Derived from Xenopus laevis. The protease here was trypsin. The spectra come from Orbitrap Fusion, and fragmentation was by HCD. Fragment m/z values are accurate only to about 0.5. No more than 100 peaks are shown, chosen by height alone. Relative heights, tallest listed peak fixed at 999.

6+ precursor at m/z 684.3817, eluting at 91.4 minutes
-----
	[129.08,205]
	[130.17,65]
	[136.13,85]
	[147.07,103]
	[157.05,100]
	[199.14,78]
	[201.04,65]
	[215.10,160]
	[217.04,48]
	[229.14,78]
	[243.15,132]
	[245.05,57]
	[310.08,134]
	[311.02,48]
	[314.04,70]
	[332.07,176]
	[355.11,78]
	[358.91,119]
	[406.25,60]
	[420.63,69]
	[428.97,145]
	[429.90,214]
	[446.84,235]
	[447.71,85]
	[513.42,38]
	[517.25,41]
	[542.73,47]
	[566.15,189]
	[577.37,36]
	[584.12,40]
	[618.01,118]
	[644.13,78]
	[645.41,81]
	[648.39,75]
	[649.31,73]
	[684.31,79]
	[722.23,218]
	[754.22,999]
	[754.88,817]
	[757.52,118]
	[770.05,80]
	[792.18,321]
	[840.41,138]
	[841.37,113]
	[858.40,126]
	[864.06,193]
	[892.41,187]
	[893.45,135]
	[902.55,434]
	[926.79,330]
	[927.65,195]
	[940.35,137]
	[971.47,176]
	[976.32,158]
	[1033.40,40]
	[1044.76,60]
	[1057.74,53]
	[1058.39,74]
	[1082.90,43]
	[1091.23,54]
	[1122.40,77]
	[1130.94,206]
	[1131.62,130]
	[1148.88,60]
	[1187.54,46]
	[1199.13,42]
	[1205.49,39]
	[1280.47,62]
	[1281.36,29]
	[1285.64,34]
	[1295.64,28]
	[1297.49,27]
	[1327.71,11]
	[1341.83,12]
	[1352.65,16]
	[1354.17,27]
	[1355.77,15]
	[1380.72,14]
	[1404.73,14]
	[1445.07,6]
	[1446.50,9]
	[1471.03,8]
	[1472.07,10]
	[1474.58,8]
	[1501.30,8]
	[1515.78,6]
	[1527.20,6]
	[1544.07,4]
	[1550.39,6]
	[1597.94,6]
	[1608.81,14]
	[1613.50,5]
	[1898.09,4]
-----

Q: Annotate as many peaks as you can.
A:
- 147.07: y1 +K
- 310.08: y2 +Y
- 1131.62: y9
- 566.15: y9++
- 1130.94: y19++
- 754.22: y19+++
- 792.18: y20+++ +I
- 1295.64: y22++ +CI
- 864.06: y22+++
- 902.55: y23+++ +D
- 428.97: b4
- 215.10: b4++
- 644.13: b7 +ASG
- 858.40: b9 +IT
- 429.90: b9++
- 971.47: b10 +L
- 542.73: b11++ +L
- 1082.90: b21++
- 129.08: y1-H2O
- 840.41: b9-H2O or b24+++
- 136.13: immonium Y

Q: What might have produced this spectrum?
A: KEGNASGITLLEALDCIIPPQRPTNKPLRLPLQDVYK, probability 99%

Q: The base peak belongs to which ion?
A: The annotation at m/z 754.22 is y19+++, which stands for the last 19 residues (PPQRPTNKPLRLPLQDVYK), charge 3+.